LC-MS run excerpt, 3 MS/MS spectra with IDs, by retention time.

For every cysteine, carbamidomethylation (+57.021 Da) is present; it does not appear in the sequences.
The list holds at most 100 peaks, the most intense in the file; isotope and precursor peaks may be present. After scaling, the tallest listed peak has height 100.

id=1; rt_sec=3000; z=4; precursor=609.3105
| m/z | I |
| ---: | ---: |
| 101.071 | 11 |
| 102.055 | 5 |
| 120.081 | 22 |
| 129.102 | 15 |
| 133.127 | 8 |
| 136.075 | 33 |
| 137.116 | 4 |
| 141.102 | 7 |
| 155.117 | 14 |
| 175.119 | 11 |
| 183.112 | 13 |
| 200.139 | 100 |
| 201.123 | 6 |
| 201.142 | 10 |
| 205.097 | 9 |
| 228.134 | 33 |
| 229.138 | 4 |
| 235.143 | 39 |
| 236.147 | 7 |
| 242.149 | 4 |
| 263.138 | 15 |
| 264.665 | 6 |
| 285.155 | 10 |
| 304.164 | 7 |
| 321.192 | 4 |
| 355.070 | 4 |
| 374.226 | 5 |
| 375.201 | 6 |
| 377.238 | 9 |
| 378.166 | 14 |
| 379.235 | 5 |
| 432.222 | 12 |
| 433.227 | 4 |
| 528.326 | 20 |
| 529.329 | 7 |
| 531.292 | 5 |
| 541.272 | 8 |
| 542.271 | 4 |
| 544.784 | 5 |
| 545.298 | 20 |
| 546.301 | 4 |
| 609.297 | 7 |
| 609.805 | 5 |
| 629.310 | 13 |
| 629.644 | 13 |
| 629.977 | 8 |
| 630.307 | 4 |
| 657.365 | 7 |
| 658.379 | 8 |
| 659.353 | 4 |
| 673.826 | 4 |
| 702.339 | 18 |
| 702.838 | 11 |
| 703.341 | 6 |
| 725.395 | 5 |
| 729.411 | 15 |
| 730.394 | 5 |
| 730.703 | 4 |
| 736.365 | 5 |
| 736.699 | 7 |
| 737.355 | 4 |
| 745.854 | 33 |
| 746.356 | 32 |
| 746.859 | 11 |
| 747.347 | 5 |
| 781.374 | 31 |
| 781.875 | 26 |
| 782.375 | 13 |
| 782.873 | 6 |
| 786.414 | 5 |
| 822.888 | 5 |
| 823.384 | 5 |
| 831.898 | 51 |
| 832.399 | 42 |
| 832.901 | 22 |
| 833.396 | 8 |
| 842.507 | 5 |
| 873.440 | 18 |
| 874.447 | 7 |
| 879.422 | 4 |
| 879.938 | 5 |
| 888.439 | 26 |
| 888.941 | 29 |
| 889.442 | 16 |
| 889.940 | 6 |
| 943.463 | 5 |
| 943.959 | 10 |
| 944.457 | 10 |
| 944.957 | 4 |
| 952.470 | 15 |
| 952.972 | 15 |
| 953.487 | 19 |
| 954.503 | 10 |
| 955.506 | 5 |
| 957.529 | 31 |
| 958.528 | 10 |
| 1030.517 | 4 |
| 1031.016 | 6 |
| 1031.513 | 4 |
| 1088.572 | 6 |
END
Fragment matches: 175.119 (y1) | 528.326 (y5) | 264.665 (y5²⁺) | 657.365 (y6) | 786.414 (y7) | 873.440 (y8) | 544.784 (y10²⁺) | 673.826 (y12²⁺) | 702.339 (y13²⁺) | 745.854 (y14²⁺) | 781.374 (y15²⁺) | 831.898 (y16²⁺) | 888.439 (y17²⁺) | 952.470 (y18²⁺) | 1030.517 (y20²⁺) | 736.365 (y21³⁺) | 228.134 (b2) | 375.201 (b3) | 432.222 (b4) | 531.292 (b5) | 659.353 (b6) | 1088.572 (b11) | 822.888 (y16-H2O²⁺) | 943.463 (y18-H2O²⁺) | 943.959 (y18-NH3²⁺) | 200.139 (a2) | 205.097 (internal FG) | 242.149 (internal QL) | 285.155 (internal GVQ) | 304.164 (internal FGV) | 101.071 (Imm-Q) | 102.055 (Imm-E) | 120.081 (Imm-F) | 201.142 (a2 M+1) | 229.138 (b2 M+1) | 433.227 (b4 M+1) | 529.329 (y5 M+1) | 702.838 (y13²⁺ M+1) | 703.341 (y13²⁺ M+2) | 736.699 (y21³⁺ M+1) | 746.356 (y14²⁺ M+1) | 746.859 (y14²⁺ M+2) | 781.875 (y15²⁺ M+1) | 782.375 (y15²⁺ M+2) | 782.873 (y15²⁺ M+3) | 823.384 (y16-H2O²⁺ M+1) | 832.399 (y16²⁺ M+1) | 832.901 (y16²⁺ M+2) | 833.396 (y16²⁺ M+3) | 874.447 (y8 M+1) | 888.941 (y17²⁺ M+1) | 889.442 (y17²⁺ M+2) | 889.940 (y17²⁺ M+3) | 944.457 (y18-NH3²⁺ M+1) | 944.957 (y18-NH3²⁺ M+2) | 952.972 (y18²⁺ M+1) | 1031.016 (y20²⁺ M+1) | 1031.513 (y20²⁺ M+2)
Peptide matches:
- NIFGVQLTASGEESKSEEPAGKR 99%
Share of listed intensity explained: 66%
From protein: Protein DOP1B (DOP1B, Q9Y3R5)

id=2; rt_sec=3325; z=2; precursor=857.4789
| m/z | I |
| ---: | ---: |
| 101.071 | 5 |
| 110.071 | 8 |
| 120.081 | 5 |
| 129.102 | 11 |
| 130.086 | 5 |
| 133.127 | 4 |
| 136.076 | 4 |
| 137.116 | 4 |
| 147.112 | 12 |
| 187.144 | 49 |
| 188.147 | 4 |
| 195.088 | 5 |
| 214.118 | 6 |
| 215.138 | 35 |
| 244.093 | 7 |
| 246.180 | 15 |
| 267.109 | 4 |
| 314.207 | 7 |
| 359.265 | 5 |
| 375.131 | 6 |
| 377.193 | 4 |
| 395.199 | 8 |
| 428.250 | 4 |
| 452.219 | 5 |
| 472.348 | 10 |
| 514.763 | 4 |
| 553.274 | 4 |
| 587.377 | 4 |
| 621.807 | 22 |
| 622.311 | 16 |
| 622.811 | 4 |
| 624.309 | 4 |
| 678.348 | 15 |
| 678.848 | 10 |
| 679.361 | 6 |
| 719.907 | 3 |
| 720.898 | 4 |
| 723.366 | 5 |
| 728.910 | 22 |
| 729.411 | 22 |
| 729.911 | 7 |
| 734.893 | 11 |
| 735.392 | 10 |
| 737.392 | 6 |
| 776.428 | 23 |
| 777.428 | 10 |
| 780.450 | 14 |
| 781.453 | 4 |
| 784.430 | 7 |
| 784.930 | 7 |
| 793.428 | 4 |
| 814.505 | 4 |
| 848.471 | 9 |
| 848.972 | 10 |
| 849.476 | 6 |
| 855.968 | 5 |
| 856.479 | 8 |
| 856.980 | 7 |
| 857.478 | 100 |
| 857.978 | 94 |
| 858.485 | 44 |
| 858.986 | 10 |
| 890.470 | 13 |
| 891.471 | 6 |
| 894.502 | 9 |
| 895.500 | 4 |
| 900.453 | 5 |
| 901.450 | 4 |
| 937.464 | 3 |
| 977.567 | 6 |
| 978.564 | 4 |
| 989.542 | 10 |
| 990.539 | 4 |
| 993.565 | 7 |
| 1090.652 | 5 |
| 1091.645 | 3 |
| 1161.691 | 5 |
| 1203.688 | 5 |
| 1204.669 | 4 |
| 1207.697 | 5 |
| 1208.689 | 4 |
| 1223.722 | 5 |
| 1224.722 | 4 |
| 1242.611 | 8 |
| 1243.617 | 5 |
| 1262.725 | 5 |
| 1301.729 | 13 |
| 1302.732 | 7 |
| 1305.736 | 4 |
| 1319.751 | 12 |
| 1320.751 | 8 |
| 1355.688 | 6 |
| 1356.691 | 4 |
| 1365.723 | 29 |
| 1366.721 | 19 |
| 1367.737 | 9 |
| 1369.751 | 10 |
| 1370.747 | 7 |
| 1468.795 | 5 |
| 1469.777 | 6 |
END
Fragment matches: 147.112 (y1) | 246.180 (y2) | 359.265 (y3) | 472.348 (y4) | 587.377 (y5) | 814.505 (y7) | 977.567 (y8) | 1090.652 (y9) | 1161.691 (y10) | 1262.725 (y11) | 1319.751 (y12) | 728.910 (y13²⁺) | 793.428 (y14²⁺) | 395.199 (b3) | 452.219 (b4) | 553.274 (b5) | 624.309 (b6) | 737.392 (b7) | 900.453 (b8) | 514.763 (b9²⁺) | 1242.611 (b11) | 621.807 (b11²⁺) | 1355.688 (b12) | 678.348 (b12²⁺) | 1468.795 (b13) | 734.893 (b13²⁺) | 784.430 (b14²⁺) | 129.102 (y1-H2O) | 130.086 (y1-NH3) | 1301.729 (y12-H2O) | 719.907 (y13-H2O²⁺) | 377.193 (b3-H2O) | 848.471 (p-H2O²⁺) | 857.478 (p²⁺) | 195.088 (internal HG) | 267.109 (internal EH) | 101.071 (Imm-Q) | 110.071 (Imm-H) | 136.076 (Imm-Y) | 622.311 (b11²⁺ M+1) | 622.811 (b11²⁺ M+2) | 678.848 (b12²⁺ M+1) | 729.411 (y13²⁺ M+1) | 729.911 (y13²⁺ M+2) | 735.392 (b13²⁺ M+1) | 784.930 (b14²⁺ M+1) | 848.972 (p-H2O²⁺ M+1) | 849.476 (p-H2O²⁺ M+2) | 857.978 (p²⁺ M+1) | 858.485 (p²⁺ M+2) | 858.986 (p²⁺ M+3) | 901.450 (b8 M+1) | 978.564 (y8 M+1) | 1243.617 (b11 M+1) | 1302.732 (y12-H2O M+1) | 1320.751 (y12 M+1) | 1356.691 (b12 M+1)
Peptide matches:
- KEHGTALYQVDLLVK 99%
Share of listed intensity explained: 63%
From protein: Kinetochore-associated protein 1 (KNTC1, P50748)

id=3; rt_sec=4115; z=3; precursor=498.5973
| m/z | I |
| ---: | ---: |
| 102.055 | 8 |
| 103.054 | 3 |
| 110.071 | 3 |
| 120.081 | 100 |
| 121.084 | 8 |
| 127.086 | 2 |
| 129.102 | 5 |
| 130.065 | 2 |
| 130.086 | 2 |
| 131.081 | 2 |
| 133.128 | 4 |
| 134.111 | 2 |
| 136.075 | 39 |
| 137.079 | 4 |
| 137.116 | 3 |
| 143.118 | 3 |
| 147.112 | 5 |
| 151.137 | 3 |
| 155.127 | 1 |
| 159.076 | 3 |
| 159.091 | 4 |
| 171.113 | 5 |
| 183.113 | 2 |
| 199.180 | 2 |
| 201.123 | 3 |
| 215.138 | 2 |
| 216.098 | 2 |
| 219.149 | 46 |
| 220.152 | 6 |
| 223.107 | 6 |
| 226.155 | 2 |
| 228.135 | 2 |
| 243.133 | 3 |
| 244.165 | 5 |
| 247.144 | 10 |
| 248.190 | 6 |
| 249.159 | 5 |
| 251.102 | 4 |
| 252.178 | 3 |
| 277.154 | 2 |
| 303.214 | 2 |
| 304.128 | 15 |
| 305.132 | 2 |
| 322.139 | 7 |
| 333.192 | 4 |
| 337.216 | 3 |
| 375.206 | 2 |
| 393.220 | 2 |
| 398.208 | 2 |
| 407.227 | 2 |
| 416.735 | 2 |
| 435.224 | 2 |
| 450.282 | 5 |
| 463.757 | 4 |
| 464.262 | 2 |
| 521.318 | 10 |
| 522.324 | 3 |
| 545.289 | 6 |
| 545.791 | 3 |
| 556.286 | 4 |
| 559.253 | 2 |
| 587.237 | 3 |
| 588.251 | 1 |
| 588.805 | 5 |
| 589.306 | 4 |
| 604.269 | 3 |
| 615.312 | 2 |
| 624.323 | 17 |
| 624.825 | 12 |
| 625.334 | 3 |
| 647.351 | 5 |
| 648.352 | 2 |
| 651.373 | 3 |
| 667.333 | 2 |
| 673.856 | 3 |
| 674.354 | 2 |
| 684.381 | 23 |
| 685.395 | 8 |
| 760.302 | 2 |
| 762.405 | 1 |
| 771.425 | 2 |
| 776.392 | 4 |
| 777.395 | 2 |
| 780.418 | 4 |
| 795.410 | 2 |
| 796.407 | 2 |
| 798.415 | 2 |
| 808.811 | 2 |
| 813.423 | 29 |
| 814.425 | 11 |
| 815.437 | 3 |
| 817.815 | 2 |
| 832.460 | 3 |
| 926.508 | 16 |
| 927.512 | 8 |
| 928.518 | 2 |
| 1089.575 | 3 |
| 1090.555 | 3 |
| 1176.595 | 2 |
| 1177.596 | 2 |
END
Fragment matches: 147.112 (y1) | 303.214 (y2) | 450.282 (y3) | 521.318 (y4) | 684.381 (y5) | 813.423 (y6) | 926.508 (y7) | 463.757 (y7²⁺) | 1089.575 (y8) | 545.289 (y8²⁺) | 1176.595 (y9) | 588.805 (y9²⁺) | 624.323 (y10²⁺) | 673.856 (y11²⁺) | 247.144 (b2) | 129.102 (y1-H2O) | 130.086 (y1-NH3) | 795.410 (y6-H2O) | 398.208 (y6-H2O²⁺) | 615.312 (y10-H2O²⁺) | 219.149 (a2) | 131.081 (internal AS-CO) | 143.118 (internal VA-CO) | 159.076 (internal AS) | 171.113 (internal VA) | 215.138 (internal LE-CO) | 223.107 (internal SY-CO) | 243.133 (internal LE) | 249.159 (internal YL-CO) | 251.102 (internal SY) | 277.154 (internal YL) | 304.128 (internal ASY-H2O) | 322.139 (internal ASY) | 435.224 (internal ASYL) | 102.055 (Imm-E) | 120.081 (Imm-F) | 136.075 (Imm-Y) | 121.084 (Imm-F M+1) | 137.079 (Imm-Y M+1) | 220.152 (a2 M+1) | 305.132 (internal ASY-H2O M+1) | 464.262 (y7²⁺ M+1) | 522.324 (y4 M+1) | 545.791 (y8²⁺ M+1) | 589.306 (y9²⁺ M+1) | 624.825 (y10²⁺ M+1) | 674.354 (y11²⁺ M+1) | 796.407 (y6-H2O M+1) | 814.425 (y6 M+1) | 927.512 (y7 M+1) | 928.518 (y7 M+2) | 1177.596 (y9 M+1)
Peptide matches:
- FVASYLEYAFRK 99%
Share of listed intensity explained: 78%
From protein: Target of EGR1 protein 1 (TOE1, Q96GM8)

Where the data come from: The sample analysed here came from Homo sapiens. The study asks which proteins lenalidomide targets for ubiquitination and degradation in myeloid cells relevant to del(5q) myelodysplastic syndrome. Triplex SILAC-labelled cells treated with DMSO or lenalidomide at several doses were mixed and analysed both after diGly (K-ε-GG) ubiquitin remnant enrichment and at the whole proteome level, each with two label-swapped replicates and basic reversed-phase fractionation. Experimental condition: extract: whole proteome; method: triplex SILAC (light/medium/heavy), basic reversed-phase fractionation, Q Exactive; silac mix: light lenalidomide 1 uM, medium lenalidomide 10 uM, heavy DMSO; fraction: 10. Digestion protease: trypsin. Note that fragmentation was by HCD.